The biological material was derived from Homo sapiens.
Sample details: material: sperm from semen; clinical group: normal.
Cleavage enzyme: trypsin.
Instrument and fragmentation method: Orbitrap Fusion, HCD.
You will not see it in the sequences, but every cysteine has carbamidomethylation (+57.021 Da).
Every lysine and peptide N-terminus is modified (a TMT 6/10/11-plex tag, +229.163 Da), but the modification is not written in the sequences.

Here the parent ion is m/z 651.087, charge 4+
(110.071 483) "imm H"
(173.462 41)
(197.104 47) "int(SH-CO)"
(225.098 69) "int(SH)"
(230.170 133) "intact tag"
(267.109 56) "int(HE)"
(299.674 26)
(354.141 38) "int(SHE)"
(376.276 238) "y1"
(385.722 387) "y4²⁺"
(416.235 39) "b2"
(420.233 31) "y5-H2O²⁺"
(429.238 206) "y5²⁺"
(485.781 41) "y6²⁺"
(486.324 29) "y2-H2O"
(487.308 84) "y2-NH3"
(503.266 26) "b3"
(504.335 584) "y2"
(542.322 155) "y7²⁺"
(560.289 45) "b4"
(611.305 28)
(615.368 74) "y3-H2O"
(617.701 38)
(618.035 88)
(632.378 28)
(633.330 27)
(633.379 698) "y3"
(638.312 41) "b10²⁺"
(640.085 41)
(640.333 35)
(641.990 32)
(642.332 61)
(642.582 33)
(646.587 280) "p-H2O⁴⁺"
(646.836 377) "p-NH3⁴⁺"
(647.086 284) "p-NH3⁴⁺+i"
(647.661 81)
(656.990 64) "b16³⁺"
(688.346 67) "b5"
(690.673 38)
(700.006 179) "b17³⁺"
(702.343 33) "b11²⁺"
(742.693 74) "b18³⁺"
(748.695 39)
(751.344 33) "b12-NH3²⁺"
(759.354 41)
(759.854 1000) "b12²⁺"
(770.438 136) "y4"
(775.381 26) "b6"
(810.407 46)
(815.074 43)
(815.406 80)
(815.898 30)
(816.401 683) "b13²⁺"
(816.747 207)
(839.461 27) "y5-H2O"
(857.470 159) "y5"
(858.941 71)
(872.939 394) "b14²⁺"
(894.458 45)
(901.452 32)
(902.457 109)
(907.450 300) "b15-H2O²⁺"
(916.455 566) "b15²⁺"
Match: GESGQSTNREQDLLSHEQK
P(correct): 99%
Runners-up: none in contention
Molecular formula: C101[13C]8H179N31[15N]2O40
Matched intensity: 86%
Source protein: Semenogelin-1 (SEMG1, P04279)
Residues: 405-423
Precursor neutral mass: 2600.319 Da